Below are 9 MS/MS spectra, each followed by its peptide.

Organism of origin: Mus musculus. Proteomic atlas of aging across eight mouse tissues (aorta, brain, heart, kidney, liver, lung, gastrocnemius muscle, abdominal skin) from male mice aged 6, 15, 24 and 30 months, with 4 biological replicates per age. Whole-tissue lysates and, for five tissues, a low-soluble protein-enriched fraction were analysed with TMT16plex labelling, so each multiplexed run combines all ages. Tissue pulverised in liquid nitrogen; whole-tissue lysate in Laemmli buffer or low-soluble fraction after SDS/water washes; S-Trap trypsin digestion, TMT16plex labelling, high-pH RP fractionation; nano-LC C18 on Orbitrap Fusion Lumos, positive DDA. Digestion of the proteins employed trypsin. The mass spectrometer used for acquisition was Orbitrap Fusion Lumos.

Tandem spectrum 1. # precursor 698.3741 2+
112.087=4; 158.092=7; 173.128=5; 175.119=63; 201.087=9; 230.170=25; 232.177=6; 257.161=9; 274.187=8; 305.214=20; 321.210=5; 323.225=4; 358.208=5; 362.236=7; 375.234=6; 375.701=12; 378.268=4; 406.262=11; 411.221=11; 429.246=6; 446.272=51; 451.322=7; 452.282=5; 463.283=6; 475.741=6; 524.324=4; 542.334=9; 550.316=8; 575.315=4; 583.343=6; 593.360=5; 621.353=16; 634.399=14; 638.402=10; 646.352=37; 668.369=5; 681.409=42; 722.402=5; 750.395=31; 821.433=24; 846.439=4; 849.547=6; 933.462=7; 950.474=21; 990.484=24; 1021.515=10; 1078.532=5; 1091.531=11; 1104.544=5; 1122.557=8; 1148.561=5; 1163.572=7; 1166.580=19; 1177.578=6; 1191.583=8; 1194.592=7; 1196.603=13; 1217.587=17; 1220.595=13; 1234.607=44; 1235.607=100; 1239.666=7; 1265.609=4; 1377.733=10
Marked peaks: 175.12 is y1 +R, 274.19 is y2 +V, 375.23 is y3 +T, 446.27 is y4 +A, 575.32 is y5 +E, 646.35 is y6 +A, 846.44 is y8 +AE, 933.46 is y9 +S, 990.48 is y10 +G, 406.26 is b1 +(tmtpro)-T, 463.28 is b2 +G, 550.32 is b3 +S, 621.35 is b4 +A, 750.40 is b5 +E, 821.43 is b6 +A, 950.47 is b7 +E, 1021.52 is b8 +A, 1122.56 is b9 +T, 158.09 is y1-NH3, 257.16 is y2-NH3, 358.21 is y3-NH3, 429.25 is y4-NH3, 1104.54 is b9-H2O, 378.27 is a1, 593.36 is a4, 722.40 is a5, 201.09 is internal AE, 112.09 is R-NH3 immonium, 305.21 is whole tag
Likeliest peptide: (tmtpro)-TGSAEAEATVR - 99%
Calculated mass: 1394.7326 Da; Matched intensity: 47%

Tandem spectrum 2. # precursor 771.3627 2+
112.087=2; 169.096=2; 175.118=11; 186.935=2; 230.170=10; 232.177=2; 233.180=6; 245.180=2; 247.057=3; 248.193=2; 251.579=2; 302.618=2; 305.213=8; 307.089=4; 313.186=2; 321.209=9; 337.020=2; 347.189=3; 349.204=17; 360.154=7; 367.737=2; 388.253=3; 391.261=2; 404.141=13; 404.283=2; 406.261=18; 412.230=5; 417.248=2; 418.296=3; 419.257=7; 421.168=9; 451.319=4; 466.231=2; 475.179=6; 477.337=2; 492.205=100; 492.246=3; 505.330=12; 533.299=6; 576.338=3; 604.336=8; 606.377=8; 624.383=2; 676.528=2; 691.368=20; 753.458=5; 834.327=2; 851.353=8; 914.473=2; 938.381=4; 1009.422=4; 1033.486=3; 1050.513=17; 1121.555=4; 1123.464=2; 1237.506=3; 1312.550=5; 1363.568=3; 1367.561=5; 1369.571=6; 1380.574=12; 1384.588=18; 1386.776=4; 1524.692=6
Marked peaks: 175.12 is y1 +R, 421.17 is y3 +PC[+45.9877], 492.21 is y4 +A, 851.35 is y7 +PFD, 938.38 is y8 +S, 1009.42 is y9 +A, 1123.46 is y10 +N, 419.26 is b1 +[+304.2071]-N, 533.30 is b2 +N, 604.34 is b3 +A, 691.37 is b4 +S, 1050.51 is b7 +PFD, 1121.56 is b8 +A, 307.09 is y2-NH3, 404.14 is y3-NH3, 475.18 is y4-NH3, 834.33 is y7-NH3, 1033.49 is b7-NH3, 391.26 is a1, 576.34 is a3, 169.10 is internal AP, 247.06 is internal PC[+45.9877], 360.15 is internal PFD, 112.09 is R-NH3 immonium, 305.21 is whole tag
Likeliest peptide: [+304.2071]-NNASPFDAPC[+45.9877]R - 90%

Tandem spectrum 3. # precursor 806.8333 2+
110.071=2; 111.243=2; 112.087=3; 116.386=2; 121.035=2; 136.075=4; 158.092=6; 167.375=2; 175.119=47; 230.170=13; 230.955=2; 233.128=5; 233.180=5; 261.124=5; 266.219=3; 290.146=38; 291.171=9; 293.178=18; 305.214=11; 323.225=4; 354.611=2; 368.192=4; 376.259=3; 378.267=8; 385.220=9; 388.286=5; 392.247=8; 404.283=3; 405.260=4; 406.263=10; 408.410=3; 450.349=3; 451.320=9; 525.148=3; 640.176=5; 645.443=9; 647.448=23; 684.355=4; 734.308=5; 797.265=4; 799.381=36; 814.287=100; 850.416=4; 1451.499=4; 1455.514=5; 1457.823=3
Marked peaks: 175.12 is y1 +R, 290.15 is y2 +D, 814.29 is y6, 392.25 is b1 +[+304.2071]-S, 684.36 is b3 +YE, 799.38 is b4 +D, 158.09 is y1-NH3, 797.27 is y6-NH3, 233.13 is internal PY-CO, 261.12 is internal PY, 525.15 is internal DPYC[+45.9877], 640.18 is internal PYC[+45.9877]DD, 112.09 is R-NH3 immonium, 136.08 is Y immonium, 305.21 is whole tag
Likeliest peptide: [+304.2071]-SYEDPYC[+45.9877]DDR - 90%

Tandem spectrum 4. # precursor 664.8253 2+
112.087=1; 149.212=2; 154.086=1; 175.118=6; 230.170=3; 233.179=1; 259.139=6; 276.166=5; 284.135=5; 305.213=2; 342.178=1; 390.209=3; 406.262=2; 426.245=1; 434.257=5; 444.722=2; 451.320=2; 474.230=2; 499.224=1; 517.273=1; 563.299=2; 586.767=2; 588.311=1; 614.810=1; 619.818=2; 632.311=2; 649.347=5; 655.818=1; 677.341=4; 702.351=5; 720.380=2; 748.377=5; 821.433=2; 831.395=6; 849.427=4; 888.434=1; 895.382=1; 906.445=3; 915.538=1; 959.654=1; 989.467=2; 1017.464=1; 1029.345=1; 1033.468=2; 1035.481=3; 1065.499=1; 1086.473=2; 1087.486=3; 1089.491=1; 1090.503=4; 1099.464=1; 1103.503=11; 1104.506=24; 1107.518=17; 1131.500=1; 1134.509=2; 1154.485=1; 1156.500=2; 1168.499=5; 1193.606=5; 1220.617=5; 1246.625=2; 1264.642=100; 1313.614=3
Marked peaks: 175.12 is y1 +R, 276.17 is y2 +T, 895.38 is y8, 434.26 is b1 +(tmtpro)-E, 563.30 is b2 +E, 677.34 is b3 +N, 748.38 is b4 +A, 849.43 is b5 +T, 906.45 is b6 +G, 259.14 is y2-NH3, 517.27 is y5-CH4SO, 588.31 is y6-CH4SO, 702.35 is y7-CH4SO, 831.40 is y8-CH4SO, 888.43 is b6-H2O, 1035.48 is b7-H2O, 406.26 is a1, 649.35 is a3, 720.38 is a4, 821.43 is a5, 655.82 is precursor-H2O^2+, 112.09 is R-NH3 immonium, 305.21 is whole tag
Likeliest peptide: (tmtpro)-EENATGM(ox)TR - 99%
Calculated mass: 1327.6363 Da; Matched intensity: 24%

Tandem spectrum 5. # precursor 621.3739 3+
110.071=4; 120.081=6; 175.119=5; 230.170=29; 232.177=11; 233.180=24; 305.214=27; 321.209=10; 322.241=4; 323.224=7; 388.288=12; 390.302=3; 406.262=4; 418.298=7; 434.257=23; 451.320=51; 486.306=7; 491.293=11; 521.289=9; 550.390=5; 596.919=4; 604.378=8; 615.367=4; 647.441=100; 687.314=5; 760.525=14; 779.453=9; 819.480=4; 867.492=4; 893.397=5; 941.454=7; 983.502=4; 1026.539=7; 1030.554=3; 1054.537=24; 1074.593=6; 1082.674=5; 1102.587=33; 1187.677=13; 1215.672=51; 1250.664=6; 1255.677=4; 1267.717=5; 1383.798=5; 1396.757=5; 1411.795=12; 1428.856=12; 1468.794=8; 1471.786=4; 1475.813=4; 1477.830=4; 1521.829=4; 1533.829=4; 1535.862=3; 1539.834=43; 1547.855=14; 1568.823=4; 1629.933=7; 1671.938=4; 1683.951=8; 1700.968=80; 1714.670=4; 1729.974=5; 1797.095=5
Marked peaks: 451.32 is y1 +K[+304.2071], 550.39 is y2 +V, 647.44 is y3 +P, 760.53 is y4 +L, 596.92 is y5^2+ +K[+304.2071], 1428.86 is y7 +SC[+45.9877], 434.26 is b1 +[+304.2071]-E, 521.29 is b2 +S, 1102.59 is b4 +C[+45.9877]K[+304.2071], 1215.67 is b5 +L, 1411.80 is b7 +PV, 406.26 is a1, 1074.59 is a4, 1187.68 is a5, 1383.80 is a7, 615.37 is precursor-H2O^3+, 305.21 is whole tag
Likeliest peptide: [+304.2071]-ESC[+45.9877]K[+304.2071]LPVK[+304.2071] - 90%

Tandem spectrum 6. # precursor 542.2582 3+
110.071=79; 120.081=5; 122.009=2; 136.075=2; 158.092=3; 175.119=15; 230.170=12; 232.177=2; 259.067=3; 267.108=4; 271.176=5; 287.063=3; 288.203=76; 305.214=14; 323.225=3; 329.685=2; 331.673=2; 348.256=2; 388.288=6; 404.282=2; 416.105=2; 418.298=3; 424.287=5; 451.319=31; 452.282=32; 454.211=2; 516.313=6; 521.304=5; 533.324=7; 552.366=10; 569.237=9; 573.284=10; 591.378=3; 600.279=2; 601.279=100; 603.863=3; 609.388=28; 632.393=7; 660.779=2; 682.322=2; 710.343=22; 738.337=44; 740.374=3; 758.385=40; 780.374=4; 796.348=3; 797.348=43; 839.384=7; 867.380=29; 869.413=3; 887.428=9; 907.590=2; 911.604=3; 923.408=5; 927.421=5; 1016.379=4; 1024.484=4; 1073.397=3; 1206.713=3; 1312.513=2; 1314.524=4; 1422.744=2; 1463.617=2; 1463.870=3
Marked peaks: 451.32 is y1 +K[+304.2071], 552.37 is y2 +T, 609.39 is y3 +G, 758.39 is y4 +C[+45.9877], 887.43 is y5 +E, 1024.48 is y6 +H, 452.28 is b1 +[+304.2071]-F, 601.28 is b2 +C[+45.9877], 738.34 is b3 +H, 867.38 is b4 +E, 1016.38 is b5 +C[+45.9877], 1073.40 is b6 +G, 591.38 is y3-H2O, 740.37 is y4-H2O, 869.41 is y5-H2O, 424.29 is a1, 573.28 is a2, 710.34 is a3, 839.38 is a4, 259.07 is internal C[+45.9877]H-CO, 267.11 is internal HE, 287.06 is internal C[+45.9877]H, 416.11 is internal C[+45.9877]HE, 110.07 is H immonium, 120.08 is F immonium, 305.21 is whole tag
Likeliest peptide: [+304.2071]-FC[+45.9877]HEC[+45.9877]GTK[+304.2071] - 90%

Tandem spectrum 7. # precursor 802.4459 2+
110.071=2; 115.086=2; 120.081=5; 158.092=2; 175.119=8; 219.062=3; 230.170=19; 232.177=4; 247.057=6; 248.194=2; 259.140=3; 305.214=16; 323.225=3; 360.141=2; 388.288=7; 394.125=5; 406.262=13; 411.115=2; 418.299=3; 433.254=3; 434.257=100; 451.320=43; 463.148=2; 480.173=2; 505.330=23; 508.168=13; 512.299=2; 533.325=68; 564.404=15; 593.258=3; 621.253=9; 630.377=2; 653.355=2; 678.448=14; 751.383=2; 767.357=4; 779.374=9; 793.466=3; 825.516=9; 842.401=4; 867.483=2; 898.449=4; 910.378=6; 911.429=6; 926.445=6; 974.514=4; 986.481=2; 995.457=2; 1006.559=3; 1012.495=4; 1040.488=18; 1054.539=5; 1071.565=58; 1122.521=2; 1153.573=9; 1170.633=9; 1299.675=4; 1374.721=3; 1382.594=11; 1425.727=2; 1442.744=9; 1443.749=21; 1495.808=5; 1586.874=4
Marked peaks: 451.32 is y1 +K[+304.2071], 564.40 is y2 +I, 678.45 is y3 +N, 825.52 is y4 +F, 974.51 is y5 +C[+45.9877], 1071.57 is y6 +P, 1170.63 is y7 +V, 434.26 is b1 +[+304.2071]-E, 533.33 is b2 +V, 630.38 is b3 +P, 779.37 is b4 +C[+45.9877], 926.45 is b5 +F, 1040.49 is b6 +N, 1153.57 is b7 +I, 1054.54 is y6-NH3, 406.26 is a1, 505.33 is a2, 751.38 is a4, 898.45 is a5, 1012.50 is a6, 219.06 is internal PC[+45.9877]-CO, 247.06 is internal PC[+45.9877], 394.13 is internal PC[+45.9877]F, 411.12 is internal C[+45.9877]FN, 508.17 is internal PC[+45.9877]FN, 621.25 is internal PC[+45.9877]FNI, 120.08 is F immonium, 305.21 is whole tag
Likeliest peptide: [+304.2071]-EVPC[+45.9877]FNIK[+304.2071] - 90%

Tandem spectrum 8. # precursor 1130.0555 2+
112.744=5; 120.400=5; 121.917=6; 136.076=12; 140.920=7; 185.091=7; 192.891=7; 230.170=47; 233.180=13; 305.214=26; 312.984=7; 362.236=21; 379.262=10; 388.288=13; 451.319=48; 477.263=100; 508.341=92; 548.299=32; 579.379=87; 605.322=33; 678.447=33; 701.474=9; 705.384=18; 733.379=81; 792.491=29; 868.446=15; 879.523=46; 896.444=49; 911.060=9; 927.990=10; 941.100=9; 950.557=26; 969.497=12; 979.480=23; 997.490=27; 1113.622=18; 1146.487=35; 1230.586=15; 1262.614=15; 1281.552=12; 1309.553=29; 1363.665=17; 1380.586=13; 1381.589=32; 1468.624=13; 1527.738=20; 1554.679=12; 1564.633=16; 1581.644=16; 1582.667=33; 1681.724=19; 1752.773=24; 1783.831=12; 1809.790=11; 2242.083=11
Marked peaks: 451.32 is y1 +K[+304.2071], 508.34 is y2 +G, 579.38 is y3 +A, 678.45 is y4 +V, 792.49 is y5 +N, 879.52 is y6 +S, 950.56 is y7 +A, 1113.62 is y8 +Y, 1262.61 is y9 +C[+45.9877], 1363.67 is y10 +T, 362.24 is b1 +[+304.2071]-G, 477.26 is b2 +D, 548.30 is b3 +A, 605.32 is b4 +G, 733.38 is b5 +Q, 896.44 is b6 +Y, 997.49 is b7 +T, 1146.49 is b8 +C[+45.9877], 1309.55 is b9 +Y, 1380.59 is b10 +A, 979.48 is b7-H2O, 1564.63 is b12-NH3, 705.38 is a5, 868.45 is a6, 969.50 is a7, 1281.55 is a9, 136.08 is Y immonium, 305.21 is whole tag
Likeliest peptide: [+304.2071]-GDAGQYTC[+45.9877]YASNVAGK[+304.2071] - 90%

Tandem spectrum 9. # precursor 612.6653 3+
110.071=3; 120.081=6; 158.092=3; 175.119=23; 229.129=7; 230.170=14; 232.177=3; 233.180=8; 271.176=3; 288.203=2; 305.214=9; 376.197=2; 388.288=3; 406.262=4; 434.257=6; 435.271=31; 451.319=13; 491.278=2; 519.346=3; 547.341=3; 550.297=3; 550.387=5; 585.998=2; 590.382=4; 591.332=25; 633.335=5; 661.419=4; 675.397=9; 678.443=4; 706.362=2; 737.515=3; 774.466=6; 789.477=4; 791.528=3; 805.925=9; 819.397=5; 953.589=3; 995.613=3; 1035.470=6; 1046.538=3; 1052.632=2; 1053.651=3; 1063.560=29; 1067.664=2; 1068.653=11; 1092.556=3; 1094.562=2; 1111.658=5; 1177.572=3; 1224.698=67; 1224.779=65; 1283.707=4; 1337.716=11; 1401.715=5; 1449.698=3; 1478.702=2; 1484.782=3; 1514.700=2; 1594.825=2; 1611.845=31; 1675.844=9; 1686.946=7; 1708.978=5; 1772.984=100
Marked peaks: 175.12 is y1 +R, 288.20 is y2 +L, 435.27 is y3 +F, 550.30 is y4 +D, 737.52 is b1 +(tmtpro)-K(tmtpro), 953.59 is b3 +SE, 1401.72 is b7, 158.09 is y1-NH3, 271.18 is y2-NH3, 633.34 is y5-CH4SO, 819.40 is y7-CH4SO, 1035.47 is y9-CH4SO, 1337.72 is b7-CH4SO, 1484.78 is b8-CH4SO, 591.33 is precursor-CH4SO^3+, 120.08 is F immonium, 305.21 is whole tag
Likeliest peptide: (tmtpro)-K(tmtpro)SEGEM(ox)DFLR - 90%
Calculated mass: 1834.9744 Da; Matched intensity: 23%